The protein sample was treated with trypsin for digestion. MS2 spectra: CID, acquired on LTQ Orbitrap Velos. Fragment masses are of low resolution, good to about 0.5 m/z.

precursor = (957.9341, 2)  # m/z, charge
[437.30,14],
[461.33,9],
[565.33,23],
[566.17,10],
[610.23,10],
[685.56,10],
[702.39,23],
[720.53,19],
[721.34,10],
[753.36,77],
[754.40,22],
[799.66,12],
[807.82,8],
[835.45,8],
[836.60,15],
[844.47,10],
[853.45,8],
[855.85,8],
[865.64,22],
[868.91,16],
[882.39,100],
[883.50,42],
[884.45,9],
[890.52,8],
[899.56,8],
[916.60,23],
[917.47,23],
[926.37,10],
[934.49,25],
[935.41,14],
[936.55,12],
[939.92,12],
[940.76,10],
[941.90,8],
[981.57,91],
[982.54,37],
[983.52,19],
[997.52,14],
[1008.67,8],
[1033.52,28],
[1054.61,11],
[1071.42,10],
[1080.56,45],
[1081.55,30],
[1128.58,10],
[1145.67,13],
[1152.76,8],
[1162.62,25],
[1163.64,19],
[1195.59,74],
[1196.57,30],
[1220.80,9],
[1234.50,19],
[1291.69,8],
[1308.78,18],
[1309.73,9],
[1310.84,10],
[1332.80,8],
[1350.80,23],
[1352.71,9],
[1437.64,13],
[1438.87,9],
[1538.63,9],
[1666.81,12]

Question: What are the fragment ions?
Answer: y3 +FDR at 437.30; y4 +Q at 565.33; y6 +GM at 753.36; y7 +E at 882.39; y8 +V at 981.57; y9 +V at 1080.56; y10 +D at 1195.59; y11 +L at 1308.78; y14 +ETQ at 1666.81; b6 at 720.53; b7 +D at 835.45; b8 +V at 934.49; b9 +V at 1033.52; b10 +E at 1162.62; b12 +GM at 1350.80; y11-NH3 at 1291.69; b4-H2O at 461.33; b6-H2O at 702.39; y4 isotope at 566.17; b6 isotope at 721.34; y6 isotope at 754.40; y7 isotope at 883.50; b8 isotope at 935.41; y8 isotope at 982.54; y9 isotope at 1081.55; b10 isotope at 1163.64; y10 isotope at 1196.57; y11 isotope at 1309.73

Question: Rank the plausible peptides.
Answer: {"TM[Oxidation]ETQLDVVEGMQFDR": 0.99}